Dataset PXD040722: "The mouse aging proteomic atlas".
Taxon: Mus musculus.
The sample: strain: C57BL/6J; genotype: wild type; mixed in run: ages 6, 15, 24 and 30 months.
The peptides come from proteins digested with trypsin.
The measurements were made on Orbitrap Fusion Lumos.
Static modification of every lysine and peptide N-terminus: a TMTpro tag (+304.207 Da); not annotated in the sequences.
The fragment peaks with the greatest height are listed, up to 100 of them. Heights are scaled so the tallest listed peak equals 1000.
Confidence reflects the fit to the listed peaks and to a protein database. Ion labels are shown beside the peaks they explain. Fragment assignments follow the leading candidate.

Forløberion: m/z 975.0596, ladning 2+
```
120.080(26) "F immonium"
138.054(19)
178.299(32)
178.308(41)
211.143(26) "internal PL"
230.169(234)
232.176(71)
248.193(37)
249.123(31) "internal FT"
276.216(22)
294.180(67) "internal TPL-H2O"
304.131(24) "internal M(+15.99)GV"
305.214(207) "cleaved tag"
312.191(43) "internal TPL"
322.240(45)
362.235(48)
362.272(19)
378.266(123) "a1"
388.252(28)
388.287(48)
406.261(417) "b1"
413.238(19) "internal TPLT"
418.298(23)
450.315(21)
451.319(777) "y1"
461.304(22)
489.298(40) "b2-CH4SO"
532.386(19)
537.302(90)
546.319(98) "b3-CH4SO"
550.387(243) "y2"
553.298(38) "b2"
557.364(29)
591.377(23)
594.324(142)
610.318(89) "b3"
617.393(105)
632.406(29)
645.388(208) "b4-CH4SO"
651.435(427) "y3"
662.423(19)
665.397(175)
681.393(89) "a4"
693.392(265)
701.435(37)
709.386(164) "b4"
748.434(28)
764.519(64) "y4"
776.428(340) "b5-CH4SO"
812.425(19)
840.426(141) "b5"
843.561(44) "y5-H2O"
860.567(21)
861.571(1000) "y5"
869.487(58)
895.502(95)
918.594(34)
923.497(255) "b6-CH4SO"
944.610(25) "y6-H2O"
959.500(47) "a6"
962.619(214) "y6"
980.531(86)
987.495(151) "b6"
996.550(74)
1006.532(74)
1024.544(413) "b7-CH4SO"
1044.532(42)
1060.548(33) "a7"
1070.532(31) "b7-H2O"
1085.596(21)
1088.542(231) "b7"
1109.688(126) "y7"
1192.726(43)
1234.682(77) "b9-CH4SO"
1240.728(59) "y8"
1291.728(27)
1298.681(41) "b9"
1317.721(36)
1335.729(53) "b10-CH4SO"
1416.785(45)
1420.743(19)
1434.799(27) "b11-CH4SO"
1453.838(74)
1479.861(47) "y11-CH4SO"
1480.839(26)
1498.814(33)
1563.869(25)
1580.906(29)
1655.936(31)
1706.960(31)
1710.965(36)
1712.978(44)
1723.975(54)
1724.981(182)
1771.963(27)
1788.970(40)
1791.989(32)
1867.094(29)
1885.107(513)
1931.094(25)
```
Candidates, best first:
#1 TM(+15.99)GVMFTPLTVK 0.75
#2 TMGVM(+15.99)FTPLTVK 0.25
Protein's organism: Mus musculus
Precursor neutral mass: 1948.105 Da